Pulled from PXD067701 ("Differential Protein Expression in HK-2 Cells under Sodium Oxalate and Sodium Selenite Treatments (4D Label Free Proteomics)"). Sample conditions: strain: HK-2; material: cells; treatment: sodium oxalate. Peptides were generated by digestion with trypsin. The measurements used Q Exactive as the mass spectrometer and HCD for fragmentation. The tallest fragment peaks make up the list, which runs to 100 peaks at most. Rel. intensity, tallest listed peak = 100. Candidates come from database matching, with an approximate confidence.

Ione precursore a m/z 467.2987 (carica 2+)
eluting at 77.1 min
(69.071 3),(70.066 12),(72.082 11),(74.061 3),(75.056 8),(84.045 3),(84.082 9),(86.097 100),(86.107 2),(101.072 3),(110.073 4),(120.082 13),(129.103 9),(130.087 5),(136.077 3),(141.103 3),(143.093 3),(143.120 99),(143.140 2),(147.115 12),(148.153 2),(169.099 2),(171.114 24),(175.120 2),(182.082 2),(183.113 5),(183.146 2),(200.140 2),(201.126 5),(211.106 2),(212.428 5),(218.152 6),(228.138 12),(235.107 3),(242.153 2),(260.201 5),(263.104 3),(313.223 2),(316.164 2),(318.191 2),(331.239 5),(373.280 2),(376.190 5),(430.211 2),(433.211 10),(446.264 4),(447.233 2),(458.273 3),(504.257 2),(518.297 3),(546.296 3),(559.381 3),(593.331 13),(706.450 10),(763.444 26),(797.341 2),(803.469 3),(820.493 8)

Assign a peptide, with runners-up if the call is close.
1) INFSVILK [99%]

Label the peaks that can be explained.
147.115: y1; 260.201: y2; 373.280: y3; 559.381: y5; 706.450: y6; 820.493: y7; 228.138: b2; 129.103: y1-H2O; 130.087: y1-NH3; 803.469: y7-NH3; 211.106: b2-NH3; 200.140: a2; 72.082: V immonium; 84.082: K-NH3 immonium; 86.097: L/I immonium; 120.082: F immonium

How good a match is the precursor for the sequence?
The deviation from the calculated m/z of 467.2920 is +14.3 ppm.

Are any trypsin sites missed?
Missed sites: 0.

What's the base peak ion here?
Ion L/I immonium is the peak at m/z 86.097: the immonium ion of leucine or isoleucine.